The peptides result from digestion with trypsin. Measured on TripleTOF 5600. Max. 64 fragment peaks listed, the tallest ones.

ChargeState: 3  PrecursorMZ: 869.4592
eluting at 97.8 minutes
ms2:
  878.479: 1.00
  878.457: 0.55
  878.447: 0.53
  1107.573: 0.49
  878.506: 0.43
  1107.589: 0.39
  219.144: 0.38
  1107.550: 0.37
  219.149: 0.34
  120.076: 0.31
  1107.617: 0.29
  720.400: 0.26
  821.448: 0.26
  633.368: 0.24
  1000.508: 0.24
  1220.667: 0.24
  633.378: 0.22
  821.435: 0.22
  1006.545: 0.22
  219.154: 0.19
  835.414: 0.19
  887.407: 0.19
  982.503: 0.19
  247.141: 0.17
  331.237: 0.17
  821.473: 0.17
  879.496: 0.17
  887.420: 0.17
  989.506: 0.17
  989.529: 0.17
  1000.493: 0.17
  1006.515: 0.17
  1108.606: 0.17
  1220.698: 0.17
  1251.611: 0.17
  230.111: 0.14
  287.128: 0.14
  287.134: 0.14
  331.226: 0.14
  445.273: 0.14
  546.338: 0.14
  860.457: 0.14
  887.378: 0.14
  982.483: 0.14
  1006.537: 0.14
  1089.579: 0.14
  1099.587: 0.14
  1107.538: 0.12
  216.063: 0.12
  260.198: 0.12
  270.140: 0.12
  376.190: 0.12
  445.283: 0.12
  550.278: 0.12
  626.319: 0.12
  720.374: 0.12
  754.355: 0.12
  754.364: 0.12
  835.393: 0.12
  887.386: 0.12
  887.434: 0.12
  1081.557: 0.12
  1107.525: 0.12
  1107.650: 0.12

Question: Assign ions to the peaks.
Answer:
- y9+, 878.457
- y11+, 1107.573
- a2+, 219.149
- y7+, 720.400
- y6+, 633.368
- y12+, 1220.667
- y8+, 821.435
- y19-H2O++, 982.503
- b2+, 247.141
- y3+, 331.237
- y10-NH3+, 989.506
- b9+, 1000.493
- y10+, 1006.515
- internal-TQG, 287.134
- y4+, 445.273
- y9-H2O+, 860.457
- b9-H2O+, 982.483
- y2+, 260.198
- internal-FDL, 376.190
- b7-H2O+, 754.355
- b8+, 887.386

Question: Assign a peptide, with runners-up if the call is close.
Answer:
- FVGTGYFDLVSTVITQGTSSTNALK	0.99

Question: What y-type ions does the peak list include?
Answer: y2, y3, y4, y6, y7, y8, y9, y10, y11 and y12.

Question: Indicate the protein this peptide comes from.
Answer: isocitrate lyase (CHLRE_06g282800v5, A8J244), residues 383 to 407; number of other genes with the same peptide: 1.

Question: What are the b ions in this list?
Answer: b2, b8 and b9.